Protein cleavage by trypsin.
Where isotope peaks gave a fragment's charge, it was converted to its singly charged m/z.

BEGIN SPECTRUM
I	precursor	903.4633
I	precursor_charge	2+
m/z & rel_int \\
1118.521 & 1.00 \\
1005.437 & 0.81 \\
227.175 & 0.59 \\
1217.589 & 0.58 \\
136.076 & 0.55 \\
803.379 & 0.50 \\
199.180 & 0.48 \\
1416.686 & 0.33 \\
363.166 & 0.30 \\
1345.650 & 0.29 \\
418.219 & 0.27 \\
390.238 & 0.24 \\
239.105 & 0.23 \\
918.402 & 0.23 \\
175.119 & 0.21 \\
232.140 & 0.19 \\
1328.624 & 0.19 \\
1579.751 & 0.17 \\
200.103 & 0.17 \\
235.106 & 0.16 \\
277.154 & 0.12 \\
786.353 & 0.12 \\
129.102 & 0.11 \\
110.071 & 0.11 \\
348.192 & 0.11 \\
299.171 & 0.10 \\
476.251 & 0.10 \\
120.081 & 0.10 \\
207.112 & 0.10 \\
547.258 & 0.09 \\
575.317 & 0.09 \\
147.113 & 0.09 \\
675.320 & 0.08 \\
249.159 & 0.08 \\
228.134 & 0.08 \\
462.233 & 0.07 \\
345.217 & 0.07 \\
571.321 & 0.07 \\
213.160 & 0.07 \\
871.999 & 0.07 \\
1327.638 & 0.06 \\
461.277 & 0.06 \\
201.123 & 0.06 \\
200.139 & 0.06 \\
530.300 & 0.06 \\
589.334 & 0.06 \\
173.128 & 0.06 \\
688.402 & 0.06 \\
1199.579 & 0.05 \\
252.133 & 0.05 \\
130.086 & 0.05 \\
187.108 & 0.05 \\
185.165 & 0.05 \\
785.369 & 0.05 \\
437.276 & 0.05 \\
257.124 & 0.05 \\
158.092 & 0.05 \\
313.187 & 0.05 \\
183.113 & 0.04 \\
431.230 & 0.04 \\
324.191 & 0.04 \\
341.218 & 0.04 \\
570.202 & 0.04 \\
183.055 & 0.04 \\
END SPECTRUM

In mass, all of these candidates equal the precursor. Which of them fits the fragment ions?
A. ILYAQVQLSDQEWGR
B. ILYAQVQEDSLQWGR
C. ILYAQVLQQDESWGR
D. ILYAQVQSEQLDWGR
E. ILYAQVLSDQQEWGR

Pick E, ILYAQVLSDQQEWGR.

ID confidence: confident, 99%
Peak assignments: 136.076 imm(Y); 158.092 y1-NH3+; 173.128 int LS-CO; 175.119 y1+; 183.113 int LS-H2O; 185.165 int VL-CO; 199.180 a2+; 200.103 int AQ; 200.139 int QV-CO; 201.123 int LS; 207.112 int YA-CO; 213.160 int VL; 227.175 b2+; 228.134 int QV; 232.140 y2+; 235.106 int YA; 249.159 int LY-CO; 257.124 int QQ; 277.154 int LY; 299.171 int AQV; 341.218 int QVL; 348.192 int LYA; 363.166 int YAQ; 390.238 b3+; 418.219 y3+; 461.277 b4+; 462.233 int YAQV; 476.251 int LYAQ; 547.258 y4+; 571.321 b5-H2O+; 589.334 b5+; 675.320 y5+; 688.402 b6+; 785.369 y6-H2O+; 786.353 y6-NH3+; 803.379 y6+; 918.402 y7+; 1005.437 y8+; 1118.521 y9+; 1199.579 y10-H2O+; 1217.589 y10+; 1327.638 y11-H2O+; 1328.624 y11-NH3+; 1345.650 y11+; 1416.686 y12+; 1579.751 y13+